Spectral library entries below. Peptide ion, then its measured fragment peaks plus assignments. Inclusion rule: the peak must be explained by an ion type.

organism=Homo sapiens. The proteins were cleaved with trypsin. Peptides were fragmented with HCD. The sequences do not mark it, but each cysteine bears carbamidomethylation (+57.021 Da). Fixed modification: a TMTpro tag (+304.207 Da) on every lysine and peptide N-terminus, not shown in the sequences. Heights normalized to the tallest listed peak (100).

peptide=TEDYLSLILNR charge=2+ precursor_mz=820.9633
136.075	12	imm(Y)
175.119	17	y1
272.135	12	y2-NH3
305.214	18	cleaved tag
406.262	13	b1
650.331	31	b3
715.445	9	y6
813.393	22	b4
828.530	12	y7
926.479	12	b5
991.593	100	y8
995.500	24	b6-H2O
1013.511	21	b6
1106.619	25	y9
1108.583	19	b7-H2O
1126.597	8	b7
1235.662	13	y10
1239.678	10	b8
Probability correct: 99%